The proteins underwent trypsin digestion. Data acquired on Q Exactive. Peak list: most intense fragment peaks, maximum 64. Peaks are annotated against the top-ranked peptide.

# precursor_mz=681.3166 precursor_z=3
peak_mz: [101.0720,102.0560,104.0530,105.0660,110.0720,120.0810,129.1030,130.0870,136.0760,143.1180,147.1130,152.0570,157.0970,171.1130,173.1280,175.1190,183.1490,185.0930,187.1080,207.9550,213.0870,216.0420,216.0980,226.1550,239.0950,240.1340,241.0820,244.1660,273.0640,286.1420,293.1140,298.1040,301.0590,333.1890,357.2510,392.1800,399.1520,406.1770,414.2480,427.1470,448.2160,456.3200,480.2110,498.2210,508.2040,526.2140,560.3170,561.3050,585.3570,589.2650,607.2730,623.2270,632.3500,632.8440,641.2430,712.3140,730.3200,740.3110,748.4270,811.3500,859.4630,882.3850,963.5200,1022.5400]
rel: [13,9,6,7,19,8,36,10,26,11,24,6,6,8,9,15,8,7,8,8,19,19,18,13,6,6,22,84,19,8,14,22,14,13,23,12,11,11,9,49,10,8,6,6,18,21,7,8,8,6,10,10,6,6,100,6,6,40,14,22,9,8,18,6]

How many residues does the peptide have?
Peptide length = 18 residues.

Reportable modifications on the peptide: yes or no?
Yes, this peptide carries acetylation on the N-terminus and phosphorylation on S1.

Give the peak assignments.
147.1130 -> y1, 244.1660 -> y2, 357.2510 -> y3, 456.3200 -> y4, 585.3570 -> y5, 748.4270 -> y6, 963.5200 -> y8, 129.1030 -> y1-H2O, 130.0870 -> y1-NH3, 226.1550 -> y2-H2O, 859.4630 -> y7-NH3, 241.0820 -> b2-H3PO4, 298.1040 -> b3-H3PO4, 427.1470 -> b4-H3PO4, 526.2140 -> b5-H3PO4, 641.2430 -> b6-H3PO4, 740.3110 -> b7-H3PO4, 811.3500 -> b8-H3PO4, 882.3850 -> b9-H3PO4, 143.1180 -> internal-VA-CO, 171.1130 -> internal-VA, 187.1080 -> internal-VS, 216.0980 -> internal-SQ, 286.1420 -> internal-GEV, 293.1140 -> internal-YE, 392.1800 -> internal-YEV, 508.2040 -> internal-SQYE, 101.0720 -> imm(Q), 102.0560 -> imm(E), 136.0760 -> imm(Y)

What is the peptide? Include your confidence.
(ac)-S(ph)EGEVDVAAVSQYEVLPK
Est. probability: 99%